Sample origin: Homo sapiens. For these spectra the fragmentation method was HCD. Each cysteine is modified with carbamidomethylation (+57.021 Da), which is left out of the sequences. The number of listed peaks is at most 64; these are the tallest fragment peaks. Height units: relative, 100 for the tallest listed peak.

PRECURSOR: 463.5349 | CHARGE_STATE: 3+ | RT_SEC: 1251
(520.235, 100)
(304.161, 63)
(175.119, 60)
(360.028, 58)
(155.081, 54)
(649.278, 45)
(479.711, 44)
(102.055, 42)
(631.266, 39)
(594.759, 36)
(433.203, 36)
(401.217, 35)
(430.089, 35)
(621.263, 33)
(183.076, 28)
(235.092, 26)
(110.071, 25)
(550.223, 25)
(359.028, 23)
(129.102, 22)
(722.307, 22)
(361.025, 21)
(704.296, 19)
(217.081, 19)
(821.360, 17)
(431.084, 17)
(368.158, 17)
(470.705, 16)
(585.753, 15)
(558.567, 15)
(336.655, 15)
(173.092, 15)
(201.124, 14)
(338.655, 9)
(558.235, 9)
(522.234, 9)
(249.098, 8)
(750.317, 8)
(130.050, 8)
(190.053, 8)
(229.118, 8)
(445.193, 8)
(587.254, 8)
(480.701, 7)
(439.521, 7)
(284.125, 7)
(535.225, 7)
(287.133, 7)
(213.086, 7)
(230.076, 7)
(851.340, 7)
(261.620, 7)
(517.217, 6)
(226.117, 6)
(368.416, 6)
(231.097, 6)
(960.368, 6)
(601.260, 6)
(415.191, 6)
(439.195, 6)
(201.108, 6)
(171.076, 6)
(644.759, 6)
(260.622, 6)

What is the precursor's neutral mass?
With 1.00728 as the proton mass, (m/z − 1.00728) × 3 = 1387.583 Da.

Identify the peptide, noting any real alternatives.
EATEHATESEER
Probability correct: 99%

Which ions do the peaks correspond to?
520.235 is y4, 304.161 is y2, 175.119 is y1, 649.278 is y5, 479.711 is y8++, 102.055 is a1, 631.266 is y5-H2O, 594.759 is y10++, 433.203 is y3, 621.263 is b6-H2O, 183.076 is b2-H2O, 110.071 is imm H, 550.223 is b5-H2O, 722.307 is b7-H2O, 217.081 is int(ES), 821.360 is y7, 368.158 is int(TEH), 470.705 is y8-H2O++, 585.753 is y10-H2O++, 173.092 is a2, 284.125 is b3-H2O, 535.225 is y9-H2O++, 287.133 is y2-NH3, 213.086 is int(TE-H2O), 231.097 is int(TE), 415.191 is y3-H2O, 439.195 is int(ATEH), 260.622 is y4++

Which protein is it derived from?
EMILIN-1 (EMILIN1, Q9Y6C2), residues 695 to 706.

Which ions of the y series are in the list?
y1, y2, y3, y4, y5, y7, y8 and y10.

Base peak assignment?
m/z 520.235 is y4: the last 4 residues (SEER), charge 1+.

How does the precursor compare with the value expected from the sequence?
Referenced to the computed m/z of 463.5357, the error is -1.7 ppm.